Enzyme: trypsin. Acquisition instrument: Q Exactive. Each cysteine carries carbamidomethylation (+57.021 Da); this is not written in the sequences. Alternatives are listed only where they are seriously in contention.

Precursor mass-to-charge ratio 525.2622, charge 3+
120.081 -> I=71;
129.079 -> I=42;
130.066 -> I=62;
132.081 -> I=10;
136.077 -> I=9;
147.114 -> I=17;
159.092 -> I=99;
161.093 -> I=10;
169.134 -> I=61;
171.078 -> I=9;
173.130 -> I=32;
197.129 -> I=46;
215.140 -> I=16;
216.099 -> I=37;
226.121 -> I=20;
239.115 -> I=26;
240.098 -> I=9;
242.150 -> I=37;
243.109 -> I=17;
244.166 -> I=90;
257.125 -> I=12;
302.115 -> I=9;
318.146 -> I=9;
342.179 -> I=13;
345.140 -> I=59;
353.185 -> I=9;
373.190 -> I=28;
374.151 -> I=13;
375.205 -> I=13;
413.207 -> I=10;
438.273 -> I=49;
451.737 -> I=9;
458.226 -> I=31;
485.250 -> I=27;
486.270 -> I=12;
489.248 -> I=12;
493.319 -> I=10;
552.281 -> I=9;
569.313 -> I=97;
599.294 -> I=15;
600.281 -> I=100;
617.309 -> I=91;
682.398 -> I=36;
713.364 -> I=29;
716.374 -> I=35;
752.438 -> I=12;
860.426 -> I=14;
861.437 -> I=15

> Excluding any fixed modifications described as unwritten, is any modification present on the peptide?
None.

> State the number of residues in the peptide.
Residues: 13.

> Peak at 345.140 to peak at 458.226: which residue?
Taking the difference yields 113.086, in agreement with leucine or isoleucine (L/I), residue mass 113.084.

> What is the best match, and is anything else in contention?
{"TNELVDWVQNMPK": "99%"}

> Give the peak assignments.
y1 = 147.114; immonium W = 159.092; b2 = 216.099; y2 = 244.166; internal VQN = 342.179; b3 = 345.140; internal QNM = 374.151; y3 = 375.205; y7 2+ = 451.737; b4 = 458.226; y4 = 489.248; y5-NH3 = 600.281; y5 = 617.309; y6 = 716.374

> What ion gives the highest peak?
Ion y5-NH3 is the peak at m/z 600.281: the last 5 residues (QNMPK), charge 1+ after loss of ammonia.

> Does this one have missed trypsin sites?
Zero.